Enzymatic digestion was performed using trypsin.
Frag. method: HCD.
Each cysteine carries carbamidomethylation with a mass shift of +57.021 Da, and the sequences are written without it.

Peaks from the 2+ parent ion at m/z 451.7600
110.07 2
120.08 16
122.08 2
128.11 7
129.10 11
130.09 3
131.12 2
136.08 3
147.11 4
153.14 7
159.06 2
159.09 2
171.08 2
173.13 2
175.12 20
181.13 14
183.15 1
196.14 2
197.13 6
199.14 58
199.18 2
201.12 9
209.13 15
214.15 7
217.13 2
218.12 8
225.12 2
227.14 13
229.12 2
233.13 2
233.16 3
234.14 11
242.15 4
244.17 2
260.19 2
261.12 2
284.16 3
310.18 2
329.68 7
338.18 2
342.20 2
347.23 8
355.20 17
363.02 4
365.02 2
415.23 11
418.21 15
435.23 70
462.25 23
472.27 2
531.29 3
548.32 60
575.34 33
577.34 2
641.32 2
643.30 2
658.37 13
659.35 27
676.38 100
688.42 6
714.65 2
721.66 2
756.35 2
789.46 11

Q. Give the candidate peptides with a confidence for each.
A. [Acetyl]-ALQLPYR
ID confidence: firm, 99%
Not ruled out: nothing close

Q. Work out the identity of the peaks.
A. 175.12 -> y1, 338.18 -> y2, 435.23 -> y3, 548.32 -> y4, 676.38 -> y5, 789.46 -> y6, 227.14 -> b2, 355.20 -> b3, 418.21 -> y3-NH3, 531.29 -> y4-NH3, 659.35 -> y5-NH3, 209.13 -> b2-H2O, 199.14 -> a2, 214.15 -> LQ-CO internal, 233.13 -> PY-CO internal, 242.15 -> LQ internal, 261.12 -> PY internal, 136.08 -> imm Y

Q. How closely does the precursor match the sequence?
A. Against the calculated m/z of 451.7584, the error is +3.6 ppm.

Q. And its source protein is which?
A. Kallikrein-10 (KLK10, O43240), residues 155 to 161.

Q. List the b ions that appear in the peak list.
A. b2 and b3.

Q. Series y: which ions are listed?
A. y1, y2, y3, y4, y5 and y6.